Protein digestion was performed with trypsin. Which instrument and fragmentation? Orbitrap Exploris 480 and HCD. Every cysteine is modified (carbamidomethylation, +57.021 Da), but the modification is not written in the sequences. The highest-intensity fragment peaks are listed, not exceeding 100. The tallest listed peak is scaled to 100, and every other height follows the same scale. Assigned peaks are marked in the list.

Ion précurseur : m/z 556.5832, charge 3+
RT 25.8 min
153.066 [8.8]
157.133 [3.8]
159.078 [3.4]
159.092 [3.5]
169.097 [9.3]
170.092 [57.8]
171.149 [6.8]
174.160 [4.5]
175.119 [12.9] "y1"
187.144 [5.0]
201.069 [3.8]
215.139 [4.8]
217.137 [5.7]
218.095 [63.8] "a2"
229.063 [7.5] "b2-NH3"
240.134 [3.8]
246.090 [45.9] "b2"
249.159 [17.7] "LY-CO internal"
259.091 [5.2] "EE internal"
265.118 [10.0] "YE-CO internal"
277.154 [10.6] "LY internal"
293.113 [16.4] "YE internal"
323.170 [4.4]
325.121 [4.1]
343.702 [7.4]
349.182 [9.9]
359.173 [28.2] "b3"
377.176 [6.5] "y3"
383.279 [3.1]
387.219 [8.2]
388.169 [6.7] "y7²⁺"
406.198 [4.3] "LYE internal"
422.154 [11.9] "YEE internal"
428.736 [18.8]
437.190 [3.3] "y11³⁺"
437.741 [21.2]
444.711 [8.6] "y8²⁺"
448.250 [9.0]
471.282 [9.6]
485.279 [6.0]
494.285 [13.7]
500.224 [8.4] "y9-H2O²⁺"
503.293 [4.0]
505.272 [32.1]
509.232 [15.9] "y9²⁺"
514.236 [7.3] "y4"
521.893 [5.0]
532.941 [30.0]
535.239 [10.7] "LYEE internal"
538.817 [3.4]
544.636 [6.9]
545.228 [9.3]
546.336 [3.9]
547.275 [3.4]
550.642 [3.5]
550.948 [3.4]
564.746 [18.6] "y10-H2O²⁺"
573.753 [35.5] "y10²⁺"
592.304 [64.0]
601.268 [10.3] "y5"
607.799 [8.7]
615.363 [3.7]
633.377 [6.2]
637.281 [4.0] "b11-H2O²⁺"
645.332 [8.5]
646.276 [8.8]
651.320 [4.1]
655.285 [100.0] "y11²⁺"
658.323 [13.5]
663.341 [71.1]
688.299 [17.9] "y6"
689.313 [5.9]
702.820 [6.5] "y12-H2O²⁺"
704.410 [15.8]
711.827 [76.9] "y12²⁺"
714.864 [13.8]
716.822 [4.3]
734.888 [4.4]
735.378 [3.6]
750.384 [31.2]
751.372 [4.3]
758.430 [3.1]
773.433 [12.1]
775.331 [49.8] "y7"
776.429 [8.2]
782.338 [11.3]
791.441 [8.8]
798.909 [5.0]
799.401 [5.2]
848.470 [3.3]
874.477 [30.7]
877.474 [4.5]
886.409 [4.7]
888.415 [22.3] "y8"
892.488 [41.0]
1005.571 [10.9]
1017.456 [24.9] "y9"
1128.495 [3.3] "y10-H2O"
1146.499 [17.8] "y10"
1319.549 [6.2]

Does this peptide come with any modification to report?
No, nothing to report.

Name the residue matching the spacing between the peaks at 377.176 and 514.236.
The distance between the peaks is 137.060, which fits the residue mass of histidine (H), 137.059.

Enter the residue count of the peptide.
Residues: 14.

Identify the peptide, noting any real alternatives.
{"NMLYEELSSSHSDR": "99%"}